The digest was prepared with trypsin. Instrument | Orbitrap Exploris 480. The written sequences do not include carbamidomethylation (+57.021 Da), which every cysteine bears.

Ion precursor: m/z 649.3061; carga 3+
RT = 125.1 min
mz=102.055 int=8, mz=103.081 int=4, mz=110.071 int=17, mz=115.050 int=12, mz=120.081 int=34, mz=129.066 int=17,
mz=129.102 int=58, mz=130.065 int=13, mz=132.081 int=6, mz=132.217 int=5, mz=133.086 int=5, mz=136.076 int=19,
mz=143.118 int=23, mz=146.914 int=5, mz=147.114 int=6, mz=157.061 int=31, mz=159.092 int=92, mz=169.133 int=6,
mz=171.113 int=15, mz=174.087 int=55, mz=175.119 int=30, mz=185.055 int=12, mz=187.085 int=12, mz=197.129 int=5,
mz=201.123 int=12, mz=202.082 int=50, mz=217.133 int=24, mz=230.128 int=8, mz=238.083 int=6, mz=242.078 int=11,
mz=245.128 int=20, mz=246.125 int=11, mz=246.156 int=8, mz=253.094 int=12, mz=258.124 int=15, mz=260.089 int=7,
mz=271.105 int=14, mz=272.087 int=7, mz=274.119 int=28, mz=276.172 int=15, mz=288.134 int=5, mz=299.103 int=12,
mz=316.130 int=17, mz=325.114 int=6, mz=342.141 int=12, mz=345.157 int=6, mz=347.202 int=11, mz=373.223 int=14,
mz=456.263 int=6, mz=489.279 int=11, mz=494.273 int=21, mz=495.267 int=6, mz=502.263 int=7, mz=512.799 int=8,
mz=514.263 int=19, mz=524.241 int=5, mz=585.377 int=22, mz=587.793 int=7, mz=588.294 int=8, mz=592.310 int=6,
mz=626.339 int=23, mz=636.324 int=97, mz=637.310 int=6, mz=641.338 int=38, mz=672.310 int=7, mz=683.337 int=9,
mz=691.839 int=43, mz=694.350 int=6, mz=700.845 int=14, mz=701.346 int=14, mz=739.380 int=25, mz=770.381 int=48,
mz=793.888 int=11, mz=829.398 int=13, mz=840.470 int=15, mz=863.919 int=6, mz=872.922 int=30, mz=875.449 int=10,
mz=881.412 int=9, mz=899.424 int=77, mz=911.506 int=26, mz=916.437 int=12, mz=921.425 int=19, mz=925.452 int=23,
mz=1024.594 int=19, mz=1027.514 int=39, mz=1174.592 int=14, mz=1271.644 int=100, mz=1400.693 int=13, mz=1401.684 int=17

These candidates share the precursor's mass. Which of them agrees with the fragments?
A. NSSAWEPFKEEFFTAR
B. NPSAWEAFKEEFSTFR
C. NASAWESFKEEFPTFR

Candidate A. Matching the b and y ions to the spectrum gives 21 for A, 2 for B and 3 for C.

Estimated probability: 0.99
Peaks accounted for: {"175.119": "y1", "246.156": "y2", "347.202": "y3", "494.273": "y4", "641.338": "y5", "770.381": "y6", "899.424": "y7", "1027.514": "y8", "514.263": "y8^2", "1174.592": "y9", "587.793": "y9^2", "1271.644": "y10", "636.324": "y10^2", "1400.693": "y11", "700.845": "y11^2", "793.888": "y12^2", "829.398": "y13^2", "872.922": "y14^2", "916.437": "y15^2", "202.082": "b2", "524.241": "b9^2", "881.412": "y7-H2O", "691.839": "y11-H2O^2", "863.919": "y14-H2O^2", "185.055": "b2-NH3", "271.105": "b3-H2O", "272.087": "b3-NH3", "342.141": "b4-H2O", "174.087": "a2", "217.133": "PF-CO internal", "230.128": "AW-CO internal", "245.128": "PF internal", "258.124": "AW internal", "276.172": "FK internal", "288.134": "WE-CO internal", "316.130": "WE internal", "345.157": "SAW internal", "373.223": "PFK internal", "502.263": "EPFK internal", "102.055": "imm. E", "120.081": "imm. F", "159.092": "imm. W", "588.294": "y9^2+i", "701.346": "y11^2+i"}